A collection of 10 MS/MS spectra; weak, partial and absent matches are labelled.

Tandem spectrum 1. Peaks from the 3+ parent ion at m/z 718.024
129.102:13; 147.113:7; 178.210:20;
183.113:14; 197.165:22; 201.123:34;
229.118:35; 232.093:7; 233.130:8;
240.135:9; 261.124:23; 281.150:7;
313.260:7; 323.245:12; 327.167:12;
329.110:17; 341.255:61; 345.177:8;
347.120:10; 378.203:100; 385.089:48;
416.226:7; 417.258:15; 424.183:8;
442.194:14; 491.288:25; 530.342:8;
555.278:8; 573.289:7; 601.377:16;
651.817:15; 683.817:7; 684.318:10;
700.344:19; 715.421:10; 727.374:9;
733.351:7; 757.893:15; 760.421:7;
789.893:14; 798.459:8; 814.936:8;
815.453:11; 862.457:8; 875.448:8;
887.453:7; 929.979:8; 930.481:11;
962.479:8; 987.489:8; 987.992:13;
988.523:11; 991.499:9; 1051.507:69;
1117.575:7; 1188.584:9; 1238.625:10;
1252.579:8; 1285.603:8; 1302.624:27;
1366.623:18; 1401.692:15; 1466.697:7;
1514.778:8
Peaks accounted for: 147.11 is y1 +K, 417.26 is y3 +NR, 530.34 is y4 +I, 601.38 is y5 +A, 715.42 is y6 +N, 862.46 is y7 +M[+15.9949], 991.50 is y8 +E, 1252.58 is y10 +NM[+15.9949], 1366.62 is y11 +N, 683.82 is y11++, 733.35 is y12++ +V, 789.89 is y13++ +L, 229.12 is b2 +ID, 573.29 is b6, 129.10 is y1-H2O, 798.46 is y7-CH4SO, 1188.58 is y10-CH4SO, 1302.62 is y11-CH4SO, 651.82 is y11-CH4SO++, 1401.69 is y12-CH4SO, 1514.78 is y13-CH4SO, 757.89 is y13-CH4SO++, 442.19 is b5-H2O, 555.28 is b6-H2O, 201.12 is a2, 232.09 is SGS internal, 345.18 is SGSI internal, 347.12 is DSGS internal, 684.32 is y11++ M+1
Interpretation: IDSGSILVNNM[+15.9949]EM[+15.9949]NAINRK as its M+1 isotope
ID confidence: 99%
Modifications: oxidation on M11 and oxidation on M13

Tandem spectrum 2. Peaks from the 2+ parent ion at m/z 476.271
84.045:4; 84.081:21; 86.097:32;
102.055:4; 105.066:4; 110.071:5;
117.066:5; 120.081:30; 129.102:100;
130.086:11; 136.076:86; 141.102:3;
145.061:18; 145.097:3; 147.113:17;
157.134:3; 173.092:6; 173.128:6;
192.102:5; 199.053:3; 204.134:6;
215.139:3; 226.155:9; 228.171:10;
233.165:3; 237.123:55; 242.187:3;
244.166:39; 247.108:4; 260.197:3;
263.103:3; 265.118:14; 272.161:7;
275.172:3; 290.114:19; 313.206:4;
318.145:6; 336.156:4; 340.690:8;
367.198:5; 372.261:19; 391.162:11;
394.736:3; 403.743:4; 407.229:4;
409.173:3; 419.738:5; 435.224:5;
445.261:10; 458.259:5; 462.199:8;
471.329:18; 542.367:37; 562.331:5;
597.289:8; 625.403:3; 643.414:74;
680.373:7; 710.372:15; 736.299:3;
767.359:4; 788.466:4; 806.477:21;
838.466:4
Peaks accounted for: 147.11 is y1 +K, 244.17 is y2 +P, 372.26 is y3 +K, 471.33 is y4 +V, 542.37 is y5 +A, 643.41 is y6 +T, 806.48 is y7 +Y, 403.74 is y7++, 129.10 is y1-H2O, 130.09 is y1-NH3, 226.16 is y2-H2O, 625.40 is y6-H2O, 313.21 is y6-H2O++, 788.47 is y7-H2O, 394.74 is y7-H2O++, 272.16 is TAV internal, 318.15 is YTA-H2O internal, 336.16 is YTA internal, 435.22 is YTAV internal, 84.08 is immonium K-NH3, 136.08 is immonium Y
Interpretation: [+42.0106]-TYTAVKPK as its M+2 isotope
ID confidence: 90%
Modifications: acetylation on the N-terminus

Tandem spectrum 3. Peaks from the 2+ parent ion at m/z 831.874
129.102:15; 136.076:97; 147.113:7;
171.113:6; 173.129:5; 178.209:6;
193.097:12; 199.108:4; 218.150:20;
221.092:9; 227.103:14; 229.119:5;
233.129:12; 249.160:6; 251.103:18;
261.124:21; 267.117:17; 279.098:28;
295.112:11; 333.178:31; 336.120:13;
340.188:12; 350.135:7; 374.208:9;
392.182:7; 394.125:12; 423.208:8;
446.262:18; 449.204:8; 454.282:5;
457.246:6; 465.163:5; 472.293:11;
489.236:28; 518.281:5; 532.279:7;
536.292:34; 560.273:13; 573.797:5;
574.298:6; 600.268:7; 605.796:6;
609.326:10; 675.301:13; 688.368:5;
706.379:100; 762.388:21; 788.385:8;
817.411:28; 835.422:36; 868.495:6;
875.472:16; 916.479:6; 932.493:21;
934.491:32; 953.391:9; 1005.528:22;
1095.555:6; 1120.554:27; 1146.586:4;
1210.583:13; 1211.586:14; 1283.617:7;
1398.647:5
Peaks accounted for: 147.11 is y1 +K, 218.15 is y2 +A, 333.18 is y3 +D, 446.26 is y4 +I, 609.33 is y5 +Y, 706.38 is y6 +P, 835.42 is y7 +E, 934.49 is y8 +V, 1005.53 is y9 +A, 1120.55 is y10 +D, 1283.62 is y11 +Y, 1398.65 is y12 +D, 129.10 is y1-H2O, 688.37 is y6-H2O, 817.41 is y7-H2O, 916.48 is y8-H2O, 350.14 is a3, 171.11 is AV internal, 199.11 is EP-CO internal, 227.10 is EP internal, 229.12 is VE internal, 233.13 is PY-CO internal, 251.10 is YD-CO internal, 261.12 is PY internal, 279.10 is YD internal, 374.21 is PYI internal, 392.18 is YID internal, 394.13 is DYD internal, 449.20 is YDAV internal, 465.16 is DYDA internal, 489.24 is VEPY internal, 560.27 is PYIDA internal, 136.08 is immonium Y
Interpretation: [+42.0106]-GYDYDAVEPYIDAK as its M+2 isotope
ID confidence: 99%
Modifications: acetylation on the N-terminus

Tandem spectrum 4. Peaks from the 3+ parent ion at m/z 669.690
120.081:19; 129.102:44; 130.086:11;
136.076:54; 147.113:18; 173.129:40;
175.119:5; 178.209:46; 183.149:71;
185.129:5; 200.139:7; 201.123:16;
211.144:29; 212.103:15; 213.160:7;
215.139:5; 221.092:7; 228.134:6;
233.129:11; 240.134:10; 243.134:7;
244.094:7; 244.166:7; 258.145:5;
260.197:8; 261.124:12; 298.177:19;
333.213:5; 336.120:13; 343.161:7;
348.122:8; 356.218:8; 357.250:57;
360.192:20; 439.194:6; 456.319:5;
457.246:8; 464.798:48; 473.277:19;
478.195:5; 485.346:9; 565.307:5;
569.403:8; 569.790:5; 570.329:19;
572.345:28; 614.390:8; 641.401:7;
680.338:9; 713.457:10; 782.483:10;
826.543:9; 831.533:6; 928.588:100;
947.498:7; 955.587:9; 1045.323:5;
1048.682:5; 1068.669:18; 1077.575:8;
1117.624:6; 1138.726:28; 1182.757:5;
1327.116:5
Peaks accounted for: 147.11 is y1 +K, 260.20 is y2 +L, 357.25 is y3 +P, 485.35 is y4 +K, 614.39 is y5 +E, 713.46 is y6 +V, 826.54 is y7 +L, 955.59 is y8 +E, 1068.67 is y9 +L, 221.09 is b2 +YG, 336.12 is b3 +D, 478.20 is b5 +AA, 129.10 is y1-H2O, 130.09 is y1-NH3, 244.09 is GDA internal, 348.12 is AEM[+15.9949] internal, 356.22 is ILE internal, 136.08 is immonium Y
Interpretation: YGDAAEM[+15.9949]AILELVEKPLK as its M+1 isotope
ID confidence: 99%
Modifications: oxidation on M7

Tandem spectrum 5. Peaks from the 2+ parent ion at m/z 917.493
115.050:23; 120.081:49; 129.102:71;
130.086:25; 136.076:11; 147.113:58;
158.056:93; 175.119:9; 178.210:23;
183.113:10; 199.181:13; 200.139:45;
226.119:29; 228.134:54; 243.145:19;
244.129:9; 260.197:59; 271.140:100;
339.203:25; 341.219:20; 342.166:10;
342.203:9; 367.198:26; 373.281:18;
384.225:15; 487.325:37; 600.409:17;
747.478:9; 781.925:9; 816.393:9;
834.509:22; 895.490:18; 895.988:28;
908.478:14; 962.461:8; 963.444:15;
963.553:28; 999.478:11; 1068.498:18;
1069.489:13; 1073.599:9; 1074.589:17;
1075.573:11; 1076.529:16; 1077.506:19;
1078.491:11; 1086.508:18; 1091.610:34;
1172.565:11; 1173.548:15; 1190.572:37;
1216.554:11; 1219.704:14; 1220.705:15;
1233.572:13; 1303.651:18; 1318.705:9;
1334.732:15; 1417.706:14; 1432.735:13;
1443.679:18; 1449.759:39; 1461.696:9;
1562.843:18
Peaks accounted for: none
Interpretation: unassigned

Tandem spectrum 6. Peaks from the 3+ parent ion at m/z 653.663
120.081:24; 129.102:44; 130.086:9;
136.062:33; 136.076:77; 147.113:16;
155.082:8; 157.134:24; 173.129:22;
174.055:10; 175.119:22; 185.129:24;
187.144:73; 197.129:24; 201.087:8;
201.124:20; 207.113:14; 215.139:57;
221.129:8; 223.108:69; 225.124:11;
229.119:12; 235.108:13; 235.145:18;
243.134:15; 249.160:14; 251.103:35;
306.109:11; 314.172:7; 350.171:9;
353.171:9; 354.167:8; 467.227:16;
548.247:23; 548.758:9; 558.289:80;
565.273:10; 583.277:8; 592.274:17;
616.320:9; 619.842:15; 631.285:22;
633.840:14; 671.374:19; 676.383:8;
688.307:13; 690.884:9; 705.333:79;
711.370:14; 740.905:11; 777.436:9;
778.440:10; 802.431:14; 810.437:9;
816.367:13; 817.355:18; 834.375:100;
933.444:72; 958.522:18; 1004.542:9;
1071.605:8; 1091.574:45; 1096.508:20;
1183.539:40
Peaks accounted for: none
Interpretation: unknown

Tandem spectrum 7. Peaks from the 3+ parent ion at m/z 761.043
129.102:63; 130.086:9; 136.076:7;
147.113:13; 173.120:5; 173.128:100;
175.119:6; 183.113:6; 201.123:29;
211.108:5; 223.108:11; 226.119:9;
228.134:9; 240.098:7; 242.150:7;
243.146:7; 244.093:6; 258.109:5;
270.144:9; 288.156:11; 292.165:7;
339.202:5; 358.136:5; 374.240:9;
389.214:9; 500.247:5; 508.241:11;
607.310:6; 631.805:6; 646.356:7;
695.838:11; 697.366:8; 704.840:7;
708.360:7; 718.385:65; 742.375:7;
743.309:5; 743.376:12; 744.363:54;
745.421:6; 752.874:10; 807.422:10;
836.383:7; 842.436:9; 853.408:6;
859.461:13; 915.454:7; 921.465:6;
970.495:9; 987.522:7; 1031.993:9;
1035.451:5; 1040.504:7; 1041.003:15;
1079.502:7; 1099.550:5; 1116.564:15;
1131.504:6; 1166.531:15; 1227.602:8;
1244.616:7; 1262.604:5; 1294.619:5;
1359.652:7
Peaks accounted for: 147.11 is y1 +K, 374.24 is y3 +NL, 745.42 is y6 +NEK, 859.46 is y7 +N, 987.52 is y8 +Q, 1116.56 is y9 +E, 1244.62 is y10 +Q, 1359.65 is y11 +N[+0.9840], 915.45 is y15++, 1040.50 is y17++ +SY, 201.12 is b2 +SI, 288.16 is b3 +S, 708.36 is b6 +YKE, 807.42 is b7 +V, 921.47 is b8 +N, 129.10 is y1-H2O, 130.09 is y1-NH3, 842.44 is y7-NH3, 970.50 is y8-NH3, 1227.60 is y10-NH3, 1031.99 is y17-NH3++, 183.11 is b2-H2O, 270.14 is b3-H2O, 173.13 is a2, 228.13 is NL internal, 240.10 is QE-H2O internal, 243.15 is KN internal, 244.09 is N[+0.9840]Q internal, 258.11 is QE internal, 292.17 is YK internal, 358.14 is NN[+0.9840]Q internal, 508.24 is SYKE internal, 136.08 is immonium Y, 1041.00 is y17++ M+1
Interpretation: SISYKEVNN[+0.9840]QEQNNEKNLK as its M+1 isotope
ID confidence: 90%
Modifications: deamidation on N9

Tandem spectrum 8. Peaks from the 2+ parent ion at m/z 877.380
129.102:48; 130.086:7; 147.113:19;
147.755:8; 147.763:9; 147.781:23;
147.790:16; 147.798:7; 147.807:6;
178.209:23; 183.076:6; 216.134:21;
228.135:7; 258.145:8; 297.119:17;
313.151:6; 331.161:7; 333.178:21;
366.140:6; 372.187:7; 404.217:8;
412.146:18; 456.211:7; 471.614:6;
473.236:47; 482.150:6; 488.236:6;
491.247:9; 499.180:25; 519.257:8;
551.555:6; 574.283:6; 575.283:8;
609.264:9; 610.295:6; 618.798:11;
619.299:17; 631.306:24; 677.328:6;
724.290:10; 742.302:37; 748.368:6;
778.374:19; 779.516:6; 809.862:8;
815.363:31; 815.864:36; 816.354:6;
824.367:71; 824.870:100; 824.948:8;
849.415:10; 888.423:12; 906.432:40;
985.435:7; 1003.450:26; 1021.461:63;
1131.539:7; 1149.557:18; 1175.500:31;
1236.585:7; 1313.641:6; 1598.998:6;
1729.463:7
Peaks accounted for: none
Interpretation: none found

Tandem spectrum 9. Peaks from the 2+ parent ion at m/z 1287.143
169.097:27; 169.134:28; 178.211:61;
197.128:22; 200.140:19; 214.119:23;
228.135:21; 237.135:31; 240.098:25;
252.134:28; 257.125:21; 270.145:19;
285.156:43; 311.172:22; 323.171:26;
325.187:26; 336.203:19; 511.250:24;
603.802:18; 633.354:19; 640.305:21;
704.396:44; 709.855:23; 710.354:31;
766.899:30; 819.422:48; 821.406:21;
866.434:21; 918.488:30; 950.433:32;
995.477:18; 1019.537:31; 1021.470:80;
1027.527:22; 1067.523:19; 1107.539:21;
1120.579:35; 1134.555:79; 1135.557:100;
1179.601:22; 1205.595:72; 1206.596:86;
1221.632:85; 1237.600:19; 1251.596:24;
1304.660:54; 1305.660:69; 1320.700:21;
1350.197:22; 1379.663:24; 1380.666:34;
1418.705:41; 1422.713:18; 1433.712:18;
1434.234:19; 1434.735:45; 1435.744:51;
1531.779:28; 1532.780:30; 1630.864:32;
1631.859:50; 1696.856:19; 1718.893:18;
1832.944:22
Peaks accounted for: none
Interpretation: not identified

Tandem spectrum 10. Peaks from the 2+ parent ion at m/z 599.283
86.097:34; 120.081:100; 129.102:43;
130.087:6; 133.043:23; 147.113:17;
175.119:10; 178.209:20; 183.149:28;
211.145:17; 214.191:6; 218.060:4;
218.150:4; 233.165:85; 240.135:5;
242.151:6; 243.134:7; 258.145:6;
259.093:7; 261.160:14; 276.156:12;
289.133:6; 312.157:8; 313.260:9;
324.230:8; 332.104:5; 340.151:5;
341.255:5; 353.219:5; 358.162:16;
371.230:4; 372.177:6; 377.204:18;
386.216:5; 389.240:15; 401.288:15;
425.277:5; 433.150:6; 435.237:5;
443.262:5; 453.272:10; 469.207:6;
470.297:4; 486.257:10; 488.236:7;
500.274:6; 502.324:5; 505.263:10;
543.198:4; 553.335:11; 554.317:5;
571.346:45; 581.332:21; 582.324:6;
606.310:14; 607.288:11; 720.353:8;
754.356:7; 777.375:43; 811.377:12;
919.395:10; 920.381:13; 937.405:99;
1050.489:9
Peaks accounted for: 147.11 is y1 +K, 276.16 is y2 +E, 377.20 is y3 +T, 505.26 is y4 +Q, 606.31 is y5 +T, 720.35 is y6 +N, 777.38 is y7 +G, 937.41 is y8 +C[+57.0215], 469.21 is y8++, 1050.49 is y9 +L, 261.16 is b2 +FL, 129.10 is y1-H2O, 130.09 is y1-NH3, 258.15 is y2-H2O, 488.24 is y4-NH3, 919.40 is y8-H2O, 920.38 is y8-NH3, 233.17 is a2, 218.06 is C[+57.0215]G internal, 332.10 is C[+57.0215]GN internal, 433.15 is C[+57.0215]GNT internal, 86.10 is immonium L/I, 120.08 is immonium F, 133.04 is immonium C(cam)
Interpretation: FLC[+57.0215]GNTQTEK
ID confidence: 99%
Modifications: carbamidomethylation on C3

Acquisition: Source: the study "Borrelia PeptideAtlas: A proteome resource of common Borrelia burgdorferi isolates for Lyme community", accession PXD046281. The sample was taken from Borreliella burgdorferi.